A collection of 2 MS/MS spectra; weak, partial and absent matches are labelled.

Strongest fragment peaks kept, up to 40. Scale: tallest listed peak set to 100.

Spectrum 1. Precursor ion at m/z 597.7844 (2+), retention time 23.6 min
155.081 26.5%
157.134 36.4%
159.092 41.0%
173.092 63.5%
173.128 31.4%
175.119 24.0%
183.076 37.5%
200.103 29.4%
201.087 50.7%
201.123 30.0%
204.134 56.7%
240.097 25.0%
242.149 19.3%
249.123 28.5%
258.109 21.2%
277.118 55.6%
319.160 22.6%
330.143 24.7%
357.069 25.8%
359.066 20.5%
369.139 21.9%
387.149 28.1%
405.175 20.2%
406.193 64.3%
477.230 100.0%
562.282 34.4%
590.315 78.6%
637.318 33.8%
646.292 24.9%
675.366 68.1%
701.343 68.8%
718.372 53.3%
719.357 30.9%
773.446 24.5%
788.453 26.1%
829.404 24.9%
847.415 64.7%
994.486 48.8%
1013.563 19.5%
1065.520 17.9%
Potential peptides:
  EAFEQLASDGK 0.75
Interpreted peaks:
- a2, 173.092
- b2-H2O, 183.076
- b2, 201.087
- y2, 204.134
- internal-EQ-H2O, 240.097
- internal-QL, 242.149
- internal-FE-CO, 249.123
- internal-EQ, 258.109
- internal-FE, 277.118
- y3, 319.160
- b3-H2O, 330.143
- internal-FEQ, 405.175
- y4, 406.193
- y5, 477.230
- y6, 590.315
- y7-NH3, 701.343
- y7, 718.372
- y8-H2O, 829.404
- y8, 847.415
- y9, 994.486
- y10, 1065.520

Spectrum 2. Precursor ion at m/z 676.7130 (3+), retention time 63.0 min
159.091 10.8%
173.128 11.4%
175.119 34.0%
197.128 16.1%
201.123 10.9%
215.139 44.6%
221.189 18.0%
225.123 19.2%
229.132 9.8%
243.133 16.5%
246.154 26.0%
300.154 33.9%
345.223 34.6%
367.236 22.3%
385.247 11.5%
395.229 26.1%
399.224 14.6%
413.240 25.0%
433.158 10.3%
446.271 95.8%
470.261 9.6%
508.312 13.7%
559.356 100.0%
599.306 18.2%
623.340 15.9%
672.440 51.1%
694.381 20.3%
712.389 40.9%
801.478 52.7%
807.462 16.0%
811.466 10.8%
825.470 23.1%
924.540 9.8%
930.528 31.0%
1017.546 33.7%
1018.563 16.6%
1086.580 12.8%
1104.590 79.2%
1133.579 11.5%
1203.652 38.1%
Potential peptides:
  ELGLIDAIVSSEELLTVAR 0.75
Interpreted peaks:
- internal-TV-CO, 173.128
- y1, 175.119
- internal-TV, 201.123
- a2, 215.139
- b2-H2O, 225.123
- y2-NH3, 229.132
- b2, 243.133
- y2, 246.154
- b3, 300.154
- y3, 345.223
- b4-H2O, 395.229
- internal-GLID, 399.224
- b4, 413.240
- internal-SSEE, 433.158
- y4, 446.271
- b5-H2O, 508.312
- y5, 559.356
- b6-H2O, 623.340
- y6, 672.440
- b7, 712.389
- y7, 801.478
- b8-H2O, 807.462
- b8, 825.470
- b9, 924.540
- y8, 930.528
- y9, 1017.546
- y10-H2O, 1086.580
- y10, 1104.590
- y11, 1203.652

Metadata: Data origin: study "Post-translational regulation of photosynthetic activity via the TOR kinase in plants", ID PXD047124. In terms of species, the sample is from Nicotiana benthamiana. Experimental condition: material: leaf; treatment: biotin labelling; time: 30 min; extract: streptavidin enrichment of biotinylated proteins. Digestion: trypsin. The instrument was Q Exactive, and the fragmentation method was HCD.